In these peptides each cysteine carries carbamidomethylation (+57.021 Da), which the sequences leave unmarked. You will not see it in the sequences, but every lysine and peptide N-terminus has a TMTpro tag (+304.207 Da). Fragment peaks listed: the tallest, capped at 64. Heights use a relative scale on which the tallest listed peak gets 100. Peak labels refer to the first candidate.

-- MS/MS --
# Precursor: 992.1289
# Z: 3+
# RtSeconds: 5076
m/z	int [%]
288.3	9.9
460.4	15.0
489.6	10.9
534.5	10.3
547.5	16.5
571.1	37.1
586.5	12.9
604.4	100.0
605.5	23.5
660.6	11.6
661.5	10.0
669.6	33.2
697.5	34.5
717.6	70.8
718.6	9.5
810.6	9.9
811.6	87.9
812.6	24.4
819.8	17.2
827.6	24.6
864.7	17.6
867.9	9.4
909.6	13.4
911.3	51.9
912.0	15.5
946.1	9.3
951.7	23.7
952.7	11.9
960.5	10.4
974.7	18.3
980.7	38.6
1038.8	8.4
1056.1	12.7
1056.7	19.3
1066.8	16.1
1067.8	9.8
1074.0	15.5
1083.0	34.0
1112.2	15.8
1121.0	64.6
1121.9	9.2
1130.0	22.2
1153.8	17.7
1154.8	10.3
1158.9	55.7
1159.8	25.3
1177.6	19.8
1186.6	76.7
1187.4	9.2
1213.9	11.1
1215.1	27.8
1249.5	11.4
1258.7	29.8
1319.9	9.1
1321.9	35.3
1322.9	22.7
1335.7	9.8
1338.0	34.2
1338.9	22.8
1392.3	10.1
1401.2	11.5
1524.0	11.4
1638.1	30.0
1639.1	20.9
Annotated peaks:
- 288.3: y2
- 460.4: y4
- 547.5: y5
- 604.4: y6
- 717.6: y7
- 864.7: y8
- 951.7: y9
- 1066.8: y10
- 1153.8: y11
- 1338.0: y13
- 669.6: y13^2
- 827.6: y16^2
- 534.5: b3
- 697.5: b4
- 811.6: b5
- 1158.9: b8
- 1321.9: b9
- 1524.0: b11
- 1638.1: b12
- 819.8: b12^2
- 911.3: b14^2
- 1056.1: b17^2
- 1130.0: b18^2
- 586.5: y6-H2O
- 660.6: y13-H2O^2
- 810.6: b12-H2O^2
- 1249.5: b21-H2O^2
- 605.5: y6 isotope
- 718.6: y7 isotope
- 812.6: b5 isotope
- 952.7: y9 isotope
- 1067.8: y10 isotope
- 1154.8: y11 isotope
- 1159.8: b8 isotope
- 1322.9: b9 isotope
- 1338.9: y13 isotope
- 1639.1: b12 isotope
Likeliest peptide: SAAYNPSYYSDNPSSDSFLGSGDLR [high, 99%]
Chemical formula: C123[13C]7H189N31[15N]2O47; Monoisotopic mass: 2973.3589 Da; Explained intensity: 64%; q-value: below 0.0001; Observed mass: 2973.365 Da; Residues whose order the peaks leave open: S1-A3, P6-Y8, S10-D11, P13-S14, G22-D23, L24-R25

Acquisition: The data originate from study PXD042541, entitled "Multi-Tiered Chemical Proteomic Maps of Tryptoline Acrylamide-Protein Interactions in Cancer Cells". Derived from Homo sapiens. The sample: strain: Ramos; material: cells. Proteolytic enzyme: trypsin. Fragmentation method: CID. Fragment m/z values are accurate only to about 0.5.